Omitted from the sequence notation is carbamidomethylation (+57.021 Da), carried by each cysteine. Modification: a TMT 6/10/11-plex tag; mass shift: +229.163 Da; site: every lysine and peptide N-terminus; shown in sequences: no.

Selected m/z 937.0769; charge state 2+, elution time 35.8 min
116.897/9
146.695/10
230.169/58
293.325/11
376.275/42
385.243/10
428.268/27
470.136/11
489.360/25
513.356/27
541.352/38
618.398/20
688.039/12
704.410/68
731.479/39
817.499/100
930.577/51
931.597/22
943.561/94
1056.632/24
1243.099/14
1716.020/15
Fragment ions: {"376.275": "y1+ +K", "489.360": "y2+ +L", "618.398": "y3+ +E", "731.479": "y4+ +I", "943.561": "y6+ +PD", "1056.632": "y7+ +I", "428.268": "b2+ +PT", "541.352": "b3+ +I", "704.410": "b4+ +Y", "817.499": "b5+ +L", "930.577": "b6+ +I", "513.356": "a3+", "230.169": "intact tag"}
Best match: PTIYLIPDIELK
Confidence: 99%
Modifications: only the fixed ones | Formula: C84[13C]8H151N15[15N]2O23 | Share of listed intensity explained: 84% | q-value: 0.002 | From protein: SWI/SNF related BAF chromatin remodeling complex subunit C1 (SMARCC1, A0A8V1ADU0) | Residues: 173-184 | Neutral mass: 1872.139 Da | Order not fixed by the main ion series: P1-T2, P7-D8

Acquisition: Organism: Gallus gallus. Sample conditions: strain: specific-pathogen-free chicken; material: bursa of Fabricius; fraction: 8. The digestion used trypsin. The spectra come from Q Exactive Plus, and fragmentation was by HCD.